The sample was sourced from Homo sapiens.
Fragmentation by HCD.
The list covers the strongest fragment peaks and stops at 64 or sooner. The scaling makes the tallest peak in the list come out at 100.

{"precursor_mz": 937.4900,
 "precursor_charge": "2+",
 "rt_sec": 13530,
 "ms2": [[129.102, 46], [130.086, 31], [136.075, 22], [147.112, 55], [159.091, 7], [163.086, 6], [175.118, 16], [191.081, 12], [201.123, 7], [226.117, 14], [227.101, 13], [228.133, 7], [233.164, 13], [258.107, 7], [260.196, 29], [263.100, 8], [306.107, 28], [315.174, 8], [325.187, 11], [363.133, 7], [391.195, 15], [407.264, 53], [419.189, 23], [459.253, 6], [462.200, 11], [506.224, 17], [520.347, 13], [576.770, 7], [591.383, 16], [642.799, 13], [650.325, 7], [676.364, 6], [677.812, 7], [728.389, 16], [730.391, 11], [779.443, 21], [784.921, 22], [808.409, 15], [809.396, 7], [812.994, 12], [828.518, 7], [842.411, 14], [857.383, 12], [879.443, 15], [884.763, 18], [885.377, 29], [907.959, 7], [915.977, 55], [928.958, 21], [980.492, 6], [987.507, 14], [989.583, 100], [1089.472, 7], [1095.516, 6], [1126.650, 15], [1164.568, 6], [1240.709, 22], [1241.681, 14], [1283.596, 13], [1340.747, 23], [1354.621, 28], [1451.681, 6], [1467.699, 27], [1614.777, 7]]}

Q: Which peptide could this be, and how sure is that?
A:
  [+43.0058]-FDLSQNHPLGMAIFLK: 0.90

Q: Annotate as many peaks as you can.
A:
y1-H2O	129.102
y1-NH3	130.086
y1	147.112
a1	163.086
b1	191.081
internal-LS	201.123
y2	260.196
b2	306.107
a3	391.195
y3	407.264
b3	419.189
b4	506.224
y4	520.347
b10++	576.770
y5	591.383
y12-NH3++	676.364
b12++	677.812
y13++	728.389
y7	779.443
y14++	784.921
a7	857.383
b7	885.377
precursor-NH3++	928.958
y9	989.583
b9	1095.516
y10	1126.650
b12	1354.621
b13	1467.699
b14	1614.777

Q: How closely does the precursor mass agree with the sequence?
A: Theoretical m/z = 937.4851, thus error = +5.2 ppm.

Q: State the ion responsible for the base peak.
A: Ion: y9. m/z: 989.583. Corresponds to the last 9 residues (PLGMAIFLK), charge 1+.